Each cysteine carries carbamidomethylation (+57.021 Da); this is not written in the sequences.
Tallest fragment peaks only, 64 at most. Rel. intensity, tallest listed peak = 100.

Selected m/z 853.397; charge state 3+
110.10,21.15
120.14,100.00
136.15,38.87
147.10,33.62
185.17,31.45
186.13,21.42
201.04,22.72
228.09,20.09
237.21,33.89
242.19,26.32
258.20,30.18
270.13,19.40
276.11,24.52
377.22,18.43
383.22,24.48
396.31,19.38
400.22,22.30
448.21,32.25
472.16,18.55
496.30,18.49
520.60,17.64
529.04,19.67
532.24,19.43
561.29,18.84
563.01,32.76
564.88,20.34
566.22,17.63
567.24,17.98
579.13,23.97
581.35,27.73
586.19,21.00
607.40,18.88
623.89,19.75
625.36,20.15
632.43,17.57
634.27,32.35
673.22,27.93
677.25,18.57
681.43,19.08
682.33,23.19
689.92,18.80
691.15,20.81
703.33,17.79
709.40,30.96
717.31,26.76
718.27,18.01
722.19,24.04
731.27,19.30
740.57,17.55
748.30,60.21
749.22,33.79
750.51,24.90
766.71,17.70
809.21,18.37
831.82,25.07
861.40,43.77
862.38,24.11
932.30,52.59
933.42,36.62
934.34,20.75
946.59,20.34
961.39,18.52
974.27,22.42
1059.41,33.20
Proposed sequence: VHYDTTLN(deam)GGFATTM(ox)ALNADATEK (80%)
Measured neutral mass: 2557.169 Da
Labelled peaks: [(147.10, "y1"), (276.11, "y2"), (377.22, "y3"), (448.21, "y4"), (634.27, "y6"), (748.30, "y7"), (861.40, "y8"), (932.30, "y9"), (677.25, "y13(2+)"), (750.51, "y14(2+)"), (237.21, "b2"), (400.22, "b3"), (258.20, "b4(2+)"), (717.31, "b6"), (1059.41, "b10"), (689.92, "b13(2+)"), (740.57, "b14(2+)"), (632.43, "y12-H2O(2+)"), (731.27, "y7-NH3 or b14-H2O(2+)"), (110.10, "imm. H"), (120.14, "imm. F"), (136.15, "imm. Y"), (749.22, "y7 M+1"), (862.38, "y8 M+1"), (933.42, "y9 M+1")]

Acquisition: Conditions of this sample: organism: Salmonella enterica serovar Typhimurium; material: cells; medium: M9CA medium with glucose. Proteolytic enzyme: trypsin. The instrument used was Orbitrap Fusion Lumos. The fragment scans are low resolution (about ±0.5 m/z).